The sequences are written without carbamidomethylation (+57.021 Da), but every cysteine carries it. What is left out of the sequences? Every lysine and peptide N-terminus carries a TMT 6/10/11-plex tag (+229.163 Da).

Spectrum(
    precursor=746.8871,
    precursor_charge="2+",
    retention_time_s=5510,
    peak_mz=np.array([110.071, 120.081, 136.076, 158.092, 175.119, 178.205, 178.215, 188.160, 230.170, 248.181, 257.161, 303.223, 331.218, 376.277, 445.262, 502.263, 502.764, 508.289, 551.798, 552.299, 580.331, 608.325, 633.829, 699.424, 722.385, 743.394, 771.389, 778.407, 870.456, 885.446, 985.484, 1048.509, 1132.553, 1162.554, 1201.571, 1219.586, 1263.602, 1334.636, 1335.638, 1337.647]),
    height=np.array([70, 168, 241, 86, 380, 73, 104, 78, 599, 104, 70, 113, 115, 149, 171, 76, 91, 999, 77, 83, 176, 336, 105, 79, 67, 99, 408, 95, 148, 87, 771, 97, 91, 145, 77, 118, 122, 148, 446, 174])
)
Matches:
- TNYYVDFSVR | 0.99
Mods: only the fixed ones | Elemental formula: C66[13C]4H102N15[15N]O20 | Mass error: +2.4 ppm | Explained intensity: 73% | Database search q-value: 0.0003 | Source protein: Histidine-rich glycoprotein (HRG, A0ABI7ZG80) | Residues: 208-217 | Organism: Felis catus | Precursor neutral mass: 1491.760 Da | Order not shown by the fragments: none
Fragment annotation: 508.29 y(4); 985.48 b(6); 230.17 whole tag; 771.39 b(4); 175.12 y(1); 608.33 b(3); 136.08 imm(Y); 580.33 a(3); 445.26 b(2); 120.08 imm(F); 870.46 b(5); 1162.55 y(9); 1219.59 b(8); 331.22 b(1); 303.22 a(1); 743.39 a(4); 1048.51 y(8); 1132.55 b(7); 885.45 y(7); 158.09 y(1)-NH3; 1201.57 b(8)-H2O; 257.16 y(2)-NH3; 722.39 y(6)

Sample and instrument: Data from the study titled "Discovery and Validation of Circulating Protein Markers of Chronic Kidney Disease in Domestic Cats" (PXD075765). Sample source (organism): Felis catus. The study sought serum protein biomarkers for early detection of chronic kidney disease in domestic cats. Serum from cats with chronic kidney disease and healthy control cats was profiled by shotgun proteomics in two independent cohorts. Protein cleavage by trypsin. Mass spectrometer used: Orbitrap Fusion Lumos.